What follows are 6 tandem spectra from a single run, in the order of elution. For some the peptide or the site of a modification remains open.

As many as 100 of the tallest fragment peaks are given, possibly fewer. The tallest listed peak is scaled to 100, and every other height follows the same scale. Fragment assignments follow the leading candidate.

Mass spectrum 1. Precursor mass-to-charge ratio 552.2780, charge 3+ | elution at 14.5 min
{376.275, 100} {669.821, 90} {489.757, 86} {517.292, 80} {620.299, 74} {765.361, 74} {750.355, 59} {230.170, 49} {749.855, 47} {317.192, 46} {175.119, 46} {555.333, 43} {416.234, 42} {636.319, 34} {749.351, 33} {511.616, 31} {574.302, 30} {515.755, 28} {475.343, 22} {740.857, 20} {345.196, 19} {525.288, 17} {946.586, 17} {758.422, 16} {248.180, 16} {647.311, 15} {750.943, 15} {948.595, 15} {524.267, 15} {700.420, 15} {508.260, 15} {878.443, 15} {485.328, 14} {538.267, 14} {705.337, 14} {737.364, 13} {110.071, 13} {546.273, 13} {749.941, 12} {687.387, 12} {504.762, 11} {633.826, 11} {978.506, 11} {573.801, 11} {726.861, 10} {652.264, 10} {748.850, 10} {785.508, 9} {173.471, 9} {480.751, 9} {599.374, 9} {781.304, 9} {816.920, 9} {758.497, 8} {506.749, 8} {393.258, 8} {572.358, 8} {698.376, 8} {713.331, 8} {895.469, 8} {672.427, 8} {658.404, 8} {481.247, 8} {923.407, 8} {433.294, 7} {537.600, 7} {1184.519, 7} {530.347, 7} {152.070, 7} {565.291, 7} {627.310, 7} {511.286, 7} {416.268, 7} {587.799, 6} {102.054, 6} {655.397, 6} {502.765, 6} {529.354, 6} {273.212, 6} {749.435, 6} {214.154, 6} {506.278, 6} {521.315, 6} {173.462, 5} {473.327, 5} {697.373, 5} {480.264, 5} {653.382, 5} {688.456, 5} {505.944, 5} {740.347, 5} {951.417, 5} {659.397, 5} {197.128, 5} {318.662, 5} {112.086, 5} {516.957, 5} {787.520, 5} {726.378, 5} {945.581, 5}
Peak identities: 112.09 is R-NH3 immonium; 175.12 is y1; 230.17 is intact tag; 273.21 is a1; 317.19 is y3; 416.23 is b2; 546.27 is parent-H2O^3+; 574.30 is b4; 620.30 is y13^2+; 647.31 is y7; 687.39 is b5; 758.42 is b6; 781.30 is y8-NH3; 951.42 is y10-NH3
Sequence: [TMT6plex]-ADTGIAVEGASDAAR plus a sodium ion in place of a proton (+21.982 Da), site not determined
Probability correct: 90%
Organism: Chaetomium thermophilum
Observed mass: 1653.812 Da

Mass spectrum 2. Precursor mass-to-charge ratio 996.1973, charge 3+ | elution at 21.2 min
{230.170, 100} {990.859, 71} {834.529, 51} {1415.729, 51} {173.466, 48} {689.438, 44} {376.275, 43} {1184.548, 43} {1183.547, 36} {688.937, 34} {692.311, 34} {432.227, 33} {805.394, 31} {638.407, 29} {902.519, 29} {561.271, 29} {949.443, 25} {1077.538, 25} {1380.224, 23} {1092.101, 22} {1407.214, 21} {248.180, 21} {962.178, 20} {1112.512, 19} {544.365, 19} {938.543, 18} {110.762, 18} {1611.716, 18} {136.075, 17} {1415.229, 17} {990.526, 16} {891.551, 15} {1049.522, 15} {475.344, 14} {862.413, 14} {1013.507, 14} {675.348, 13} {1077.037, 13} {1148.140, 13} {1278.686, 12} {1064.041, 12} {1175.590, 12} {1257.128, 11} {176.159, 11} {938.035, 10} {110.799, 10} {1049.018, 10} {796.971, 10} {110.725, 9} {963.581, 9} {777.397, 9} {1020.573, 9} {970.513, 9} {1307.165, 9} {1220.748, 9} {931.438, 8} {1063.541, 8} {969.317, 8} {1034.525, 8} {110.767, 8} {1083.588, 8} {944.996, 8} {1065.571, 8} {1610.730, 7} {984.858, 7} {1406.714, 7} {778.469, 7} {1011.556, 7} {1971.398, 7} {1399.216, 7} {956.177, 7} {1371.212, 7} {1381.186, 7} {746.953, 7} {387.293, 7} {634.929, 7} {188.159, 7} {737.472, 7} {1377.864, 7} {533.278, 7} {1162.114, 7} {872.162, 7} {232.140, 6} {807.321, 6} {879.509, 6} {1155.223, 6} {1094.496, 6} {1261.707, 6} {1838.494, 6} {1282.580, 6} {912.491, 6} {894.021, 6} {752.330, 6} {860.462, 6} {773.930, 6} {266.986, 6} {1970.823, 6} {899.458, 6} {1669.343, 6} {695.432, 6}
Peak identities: none
Sequence: unknown
Observed mass: 2985.570 Da

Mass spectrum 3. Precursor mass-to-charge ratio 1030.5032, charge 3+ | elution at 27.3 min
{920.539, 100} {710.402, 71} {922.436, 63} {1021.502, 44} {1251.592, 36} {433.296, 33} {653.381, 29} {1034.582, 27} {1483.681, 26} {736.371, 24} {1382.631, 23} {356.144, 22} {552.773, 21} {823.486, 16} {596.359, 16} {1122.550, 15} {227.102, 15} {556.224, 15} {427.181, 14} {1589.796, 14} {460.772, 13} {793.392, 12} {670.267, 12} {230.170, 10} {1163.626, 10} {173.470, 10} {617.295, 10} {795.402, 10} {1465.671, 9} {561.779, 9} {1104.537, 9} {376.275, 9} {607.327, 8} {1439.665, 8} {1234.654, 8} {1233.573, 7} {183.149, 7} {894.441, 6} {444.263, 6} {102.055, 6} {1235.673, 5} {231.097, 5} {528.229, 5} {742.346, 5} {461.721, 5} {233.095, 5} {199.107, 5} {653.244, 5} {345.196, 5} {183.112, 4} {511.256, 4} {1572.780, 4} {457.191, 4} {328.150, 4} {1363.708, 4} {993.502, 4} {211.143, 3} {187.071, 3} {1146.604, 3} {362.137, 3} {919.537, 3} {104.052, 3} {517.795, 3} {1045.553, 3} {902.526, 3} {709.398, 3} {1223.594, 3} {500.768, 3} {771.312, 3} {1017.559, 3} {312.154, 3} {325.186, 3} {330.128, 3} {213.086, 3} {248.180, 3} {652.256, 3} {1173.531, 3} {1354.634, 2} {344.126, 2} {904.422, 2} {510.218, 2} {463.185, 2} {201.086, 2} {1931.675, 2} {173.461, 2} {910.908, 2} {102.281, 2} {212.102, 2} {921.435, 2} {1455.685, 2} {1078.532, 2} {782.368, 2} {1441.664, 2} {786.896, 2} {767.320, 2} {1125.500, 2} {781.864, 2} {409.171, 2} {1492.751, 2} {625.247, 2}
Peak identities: 102.06 is E immonium; 104.05 is M immonium; 183.15 is internal-PL-CO; 187.07 is internal-EG; 201.09 is internal-EA; 211.14 is internal-PL; 212.10 is internal-NP; 213.09 is internal-TE-H2O; 230.17 is intact tag; 231.10 is internal-TE; 233.10 is internal-MT; 325.19 is internal-NPL; 330.13 is internal-EEA; 344.13 is internal-TEM-H2O; 345.20 is b1; 362.14 is internal-TEM; 376.28 is y1; 433.30 is y2; 444.26 is b2; 460.77 is y7^2+; 463.19 is internal-TEMT; 517.80 is y8^2+; 596.36 is y3; 607.33 is b3; 653.38 is y4; 710.40 is y5; 736.37 is b4; 793.39 is b5; 823.49 is y6; 894.44 is a6; 904.42 is b6-H2O; 920.54 is y7; 922.44 is b6; 993.50 is a7; 1017.56 is y8-NH3; 1021.50 is b7; 1034.58 is y8; 1104.54 is b8-H2O; 1122.55 is b8; 1146.60 is y9-NH3; 1163.63 is y9; 1223.59 is a9; 1233.57 is b9-H2O; 1234.65 is y10; 1251.59 is b9; 1354.63 is a10; 1363.71 is y11; 1382.63 is b10; 1455.69 is a11; 1465.67 is b11-H2O; 1483.68 is b11; 1492.75 is y12
Sequence: [TMT6plex]-DVYEGEVTEMTP[Oxidation]EEAENPLGGYGK[TMT6plex] isolated at M+1
Probability correct: 80%
Other possibilities: [TMT6plex]-DVYEGEVTEM[Oxidation]TPEEAENPLGGYGK[TMT6plex] isolated at M+1 (prob. 10%)
Positional isomers that this scan does not fully resolve.
Organism: Chaetomium thermophilum
Observed mass: 3088.488 Da (M+1 peak)

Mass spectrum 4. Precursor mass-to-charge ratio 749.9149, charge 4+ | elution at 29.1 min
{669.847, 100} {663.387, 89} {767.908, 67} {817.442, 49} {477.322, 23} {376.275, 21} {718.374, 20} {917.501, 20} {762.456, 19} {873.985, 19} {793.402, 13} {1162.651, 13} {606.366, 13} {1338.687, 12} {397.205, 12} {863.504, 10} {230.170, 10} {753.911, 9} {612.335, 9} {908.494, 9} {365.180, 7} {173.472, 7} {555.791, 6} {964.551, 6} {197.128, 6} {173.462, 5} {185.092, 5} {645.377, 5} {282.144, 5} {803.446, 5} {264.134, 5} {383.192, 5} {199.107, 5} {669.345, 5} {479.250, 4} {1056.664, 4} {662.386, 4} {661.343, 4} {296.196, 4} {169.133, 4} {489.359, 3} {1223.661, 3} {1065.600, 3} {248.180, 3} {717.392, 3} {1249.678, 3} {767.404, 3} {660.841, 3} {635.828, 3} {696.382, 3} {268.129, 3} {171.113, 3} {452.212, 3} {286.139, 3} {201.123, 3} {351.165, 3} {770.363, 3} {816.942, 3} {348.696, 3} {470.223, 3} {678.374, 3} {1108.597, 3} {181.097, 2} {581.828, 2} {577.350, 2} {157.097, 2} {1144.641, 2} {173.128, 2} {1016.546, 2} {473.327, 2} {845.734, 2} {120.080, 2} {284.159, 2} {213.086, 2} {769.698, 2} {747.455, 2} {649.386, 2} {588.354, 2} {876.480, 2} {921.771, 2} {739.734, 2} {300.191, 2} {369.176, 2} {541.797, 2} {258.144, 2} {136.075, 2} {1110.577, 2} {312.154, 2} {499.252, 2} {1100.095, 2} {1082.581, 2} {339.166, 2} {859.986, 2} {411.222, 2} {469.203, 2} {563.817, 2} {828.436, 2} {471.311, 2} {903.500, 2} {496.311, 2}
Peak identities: 120.08 is F immonium; 136.08 is Y immonium; 157.10 is internal-VG; 169.13 is internal-PV-CO; 171.11 is internal-PT-CO; 173.13 is internal-IS-CO; 181.10 is internal-PT-H2O; 185.09 is internal-SP; 197.13 is internal-PV; 199.11 is internal-PT; 201.12 is internal-IS; 213.09 is internal-DP; 230.17 is intact tag; 258.14 is internal-TVG; 268.13 is internal-SPT-H2O; 286.14 is internal-SPT; 296.20 is internal-PVV; 300.19 is internal-VIS; 312.15 is internal-DPV; 376.28 is y1; 397.21 is b4^2+; 411.22 is internal-DPVV; 477.32 is y2; 496.31 is internal-PVVIS; 499.25 is b6^2+; 555.79 is b7^2+; 581.83 is y9^2+; 588.35 is y3-H2O; 606.37 is y3; 612.34 is b8^2+; 645.38 is y4-H2O; 660.84 is b9-H2O^2+; 661.34 is b9-H2O^2+ isotope; 663.39 is y4; 669.85 is b9^2+; 678.37 is b3; 718.37 is b10^2+; 762.46 is y5; 767.91 is b11^2+; 793.40 is b4; 817.44 is b12^2+; 863.50 is y6; 873.99 is b13^2+; 908.49 is b14-H2O^2+; 917.50 is b14^2+; 964.55 is y7; 1016.55 is b16^2+; 1065.60 is y8; 1082.58 is a7; 1108.60 is b18-H2O^2+; 1110.58 is b7; 1144.64 is y9-H2O; 1162.65 is y9; 1223.66 is b8; 1249.68 is y10; 1338.69 is b9
Sequence: [TMT6plex]-RYEN[Deamidated]GFILDPVVISPTTTVGETK[TMT6plex] isolated at M+1
Probability correct: 90%
Monoisotopic mass: 2994.6319 Da
Explained intensity: 82%
Organism: Chaetomium thermophilum
Observed mass: 2995.630 Da (M+1 peak)

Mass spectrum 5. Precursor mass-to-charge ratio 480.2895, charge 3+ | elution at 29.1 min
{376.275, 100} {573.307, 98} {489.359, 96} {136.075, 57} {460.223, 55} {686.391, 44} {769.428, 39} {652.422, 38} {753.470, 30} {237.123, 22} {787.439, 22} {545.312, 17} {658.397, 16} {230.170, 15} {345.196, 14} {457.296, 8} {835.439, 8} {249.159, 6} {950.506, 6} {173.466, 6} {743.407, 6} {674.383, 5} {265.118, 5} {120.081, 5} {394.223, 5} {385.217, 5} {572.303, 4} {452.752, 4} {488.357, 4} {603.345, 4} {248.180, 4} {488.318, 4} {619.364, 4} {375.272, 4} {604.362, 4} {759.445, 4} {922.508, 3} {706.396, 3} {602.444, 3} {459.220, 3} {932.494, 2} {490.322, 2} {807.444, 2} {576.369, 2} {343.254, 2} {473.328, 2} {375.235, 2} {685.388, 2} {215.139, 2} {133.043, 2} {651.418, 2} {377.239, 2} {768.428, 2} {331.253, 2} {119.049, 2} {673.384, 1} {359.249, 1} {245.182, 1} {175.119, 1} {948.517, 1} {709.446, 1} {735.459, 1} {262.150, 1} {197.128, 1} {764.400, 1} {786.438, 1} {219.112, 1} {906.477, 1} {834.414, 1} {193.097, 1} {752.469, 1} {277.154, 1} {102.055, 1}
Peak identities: 136.08 is Y immonium; 197.13 is internal-IT-H2O; 215.14 is internal-IT; 230.17 is intact tag; 237.12 is internal-TY-CO; 245.18 is y2^2+; 249.16 is internal-YL-CO; 265.12 is internal-TY; 277.15 is internal-YL; 345.20 is b1; 359.25 is y1-NH3; 376.28 is y1; 377.24 is y4^2+; 460.22 is b2; 489.36 is y2; 490.32 is y6^2+; 545.31 is a3; 573.31 is b3; 652.42 is y3; 658.40 is a4; 686.39 is b4; 735.46 is y4-H2O; 753.47 is y4; 759.45 is a5; 769.43 is b5-H2O; 787.44 is b5; 922.51 is a6; 932.49 is b6-H2O; 950.51 is b6
Sequence: [TMT6plex]-N[Deamidated]DLITYLK[TMT6plex]
Probability correct: 99%
Monoisotopic mass: 1437.8485 Da
Explained intensity: 84%
Organism: Chaetomium thermophilum
Observed mass: 1437.847 Da

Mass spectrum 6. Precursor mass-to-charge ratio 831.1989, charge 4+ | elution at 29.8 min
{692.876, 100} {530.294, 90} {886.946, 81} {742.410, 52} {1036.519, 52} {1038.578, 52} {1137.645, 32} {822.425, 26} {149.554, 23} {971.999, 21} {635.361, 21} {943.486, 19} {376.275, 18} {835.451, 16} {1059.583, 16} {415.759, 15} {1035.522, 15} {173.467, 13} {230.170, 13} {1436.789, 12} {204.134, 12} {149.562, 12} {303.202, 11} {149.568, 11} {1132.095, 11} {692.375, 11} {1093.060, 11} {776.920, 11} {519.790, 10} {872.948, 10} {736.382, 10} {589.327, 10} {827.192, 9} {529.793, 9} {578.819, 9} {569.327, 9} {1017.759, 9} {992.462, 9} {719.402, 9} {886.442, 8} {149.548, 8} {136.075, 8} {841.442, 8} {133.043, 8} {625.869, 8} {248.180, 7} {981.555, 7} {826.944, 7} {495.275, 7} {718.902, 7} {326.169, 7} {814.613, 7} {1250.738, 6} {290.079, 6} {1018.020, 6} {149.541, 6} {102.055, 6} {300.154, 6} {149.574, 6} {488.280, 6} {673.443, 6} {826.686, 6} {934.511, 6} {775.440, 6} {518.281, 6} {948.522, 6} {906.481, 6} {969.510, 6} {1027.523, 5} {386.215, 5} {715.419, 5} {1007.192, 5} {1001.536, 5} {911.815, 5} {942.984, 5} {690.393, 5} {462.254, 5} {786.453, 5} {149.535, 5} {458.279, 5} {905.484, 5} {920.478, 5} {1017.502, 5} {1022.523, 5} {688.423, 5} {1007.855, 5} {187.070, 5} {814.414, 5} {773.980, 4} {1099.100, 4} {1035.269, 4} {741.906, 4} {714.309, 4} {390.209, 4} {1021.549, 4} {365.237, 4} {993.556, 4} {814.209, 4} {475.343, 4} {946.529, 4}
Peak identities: none
Sequence: unassigned
Observed mass: 3320.766 Da

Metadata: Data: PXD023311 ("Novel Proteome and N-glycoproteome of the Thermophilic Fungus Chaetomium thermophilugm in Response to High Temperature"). organism=Thermochaetoides thermophila. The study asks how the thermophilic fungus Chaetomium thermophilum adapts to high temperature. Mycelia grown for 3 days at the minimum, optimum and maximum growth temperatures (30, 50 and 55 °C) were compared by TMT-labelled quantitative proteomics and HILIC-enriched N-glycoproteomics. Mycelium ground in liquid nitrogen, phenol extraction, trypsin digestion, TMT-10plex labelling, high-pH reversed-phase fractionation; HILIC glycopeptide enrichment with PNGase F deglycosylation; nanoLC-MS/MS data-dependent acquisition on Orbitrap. Conditions of this sample: strain: CGMCC 3.17990; material: mycelium; medium: CCM medium; time: 3 days growth; temperature: 30, 50 and 55 °C mixed in one TMT set; fraction: 2. Protease used: trypsin. The instrument was Q Exactive Plus, and the fragmentation method was HCD.